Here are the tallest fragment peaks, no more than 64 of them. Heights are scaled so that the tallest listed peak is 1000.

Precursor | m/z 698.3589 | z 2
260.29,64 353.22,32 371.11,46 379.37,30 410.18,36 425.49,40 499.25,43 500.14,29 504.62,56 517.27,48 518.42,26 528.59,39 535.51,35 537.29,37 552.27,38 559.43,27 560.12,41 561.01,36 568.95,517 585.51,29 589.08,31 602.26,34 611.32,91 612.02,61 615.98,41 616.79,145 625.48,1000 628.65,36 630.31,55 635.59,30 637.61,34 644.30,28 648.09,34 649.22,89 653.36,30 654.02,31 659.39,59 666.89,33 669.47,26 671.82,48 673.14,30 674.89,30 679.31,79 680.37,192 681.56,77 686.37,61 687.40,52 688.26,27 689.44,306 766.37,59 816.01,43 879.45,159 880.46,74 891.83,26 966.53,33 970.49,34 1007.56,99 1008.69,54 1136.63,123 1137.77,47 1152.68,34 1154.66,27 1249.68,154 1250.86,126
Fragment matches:
260.29	y2 +LQ
517.27	y4 +QE
630.31	y5 +I
1154.66	y9
379.37	b3 +KLH
766.37	b6 +EEE
879.45	b7 +I
1007.56	b8 +Q
1136.63	b9 +E
1249.68	b10 +L
499.25	y4-H2O
568.95	b9 2+ or y9-H2O 2+
616.79	b10-NH3 2+ or b10-H2O 2+
625.48	b10 2+ or y10-H2O 2+
689.44	precursor-H2O 2+
880.46	b7 isotope
1008.69	b8 isotope
1137.77	b9 isotope
1250.86	b10 isotope
Putative peptide: KLHEEEIQELQ
ID confidence: firm
Close rivals: n/a
Mods: none
Elemental formula: C60H98N16O22
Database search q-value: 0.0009
Taxon: Homo sapiens
Specificity: one end was not made by the enzyme
Order taken from the database: K1-L2

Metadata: The sample originates from Homo sapiens. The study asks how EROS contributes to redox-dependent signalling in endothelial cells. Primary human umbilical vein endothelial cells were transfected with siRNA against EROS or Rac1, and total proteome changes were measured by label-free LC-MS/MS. The protein sample was treated with trypsin for digestion. Fragmentation was carried out by CID, with LTQ Orbitrap Elite as the instrument. Low-resolution MS/MS; allow 0.5 m/z on fragment masses.